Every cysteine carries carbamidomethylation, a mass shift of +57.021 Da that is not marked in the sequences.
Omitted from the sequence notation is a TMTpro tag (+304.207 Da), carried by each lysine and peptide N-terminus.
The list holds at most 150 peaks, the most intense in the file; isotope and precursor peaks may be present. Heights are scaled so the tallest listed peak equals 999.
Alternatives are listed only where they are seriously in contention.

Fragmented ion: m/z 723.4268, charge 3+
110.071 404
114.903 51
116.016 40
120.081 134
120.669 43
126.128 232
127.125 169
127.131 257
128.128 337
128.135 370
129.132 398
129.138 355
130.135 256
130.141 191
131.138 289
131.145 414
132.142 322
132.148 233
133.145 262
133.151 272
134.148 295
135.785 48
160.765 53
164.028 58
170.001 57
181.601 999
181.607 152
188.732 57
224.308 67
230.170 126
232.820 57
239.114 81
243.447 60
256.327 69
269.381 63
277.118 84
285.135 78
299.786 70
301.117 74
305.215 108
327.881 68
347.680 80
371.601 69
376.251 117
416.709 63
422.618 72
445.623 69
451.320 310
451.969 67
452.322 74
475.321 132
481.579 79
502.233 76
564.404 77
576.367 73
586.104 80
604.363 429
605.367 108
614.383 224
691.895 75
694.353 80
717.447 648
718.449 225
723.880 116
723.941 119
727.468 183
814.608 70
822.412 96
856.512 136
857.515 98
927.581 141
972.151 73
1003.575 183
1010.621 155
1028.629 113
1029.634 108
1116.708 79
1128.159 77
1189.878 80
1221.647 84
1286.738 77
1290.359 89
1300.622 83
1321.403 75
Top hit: AVELPLTHFELYK
Estimated confidence: 0.99
Mods: only the fixed ones | Formula: C91[13C]14H164N18[15N]4O26 | Precursor mass error: +2.2 ppm | Share of listed intensity explained: 68% | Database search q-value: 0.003 | Measured neutral mass: 2167.259 Da | Peptide ends: one end was not made by the enzyme
Ion assignments: immonium H 110.071, immonium F 120.081, tag reporter 126.128, tag reporter 127.125, tag reporter 127.131, tag reporter 128.128, tag reporter 128.135, tag reporter 129.132, tag reporter 129.138, tag reporter 130.135, tag reporter 130.141, tag reporter 131.138, tag reporter 131.145, tag reporter 132.142, tag reporter 132.148, tag reporter 133.145, tag reporter 133.151, tag reporter 134.148, internal TH 239.114, internal FE 277.118, internal HF 285.135, tag ion 305.215, b1 376.251, y1 451.320, y1+i 452.322, b2 475.321, a3 576.367, b3 604.363, b3+i 605.367, y2 614.383, b4 717.447, b4+i 718.449, y3 727.468, y4 856.512, y4+i 857.515, b6 927.581, y5 1003.575, b7-H2O 1010.621, b7 1028.629, b7+i 1029.634

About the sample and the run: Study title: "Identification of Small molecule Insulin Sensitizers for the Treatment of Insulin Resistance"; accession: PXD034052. The sample analysed here came from Mus musculus. The protease here was trypsin. Recorded with HCD fragmentation (instrument: Orbitrap Eclipse).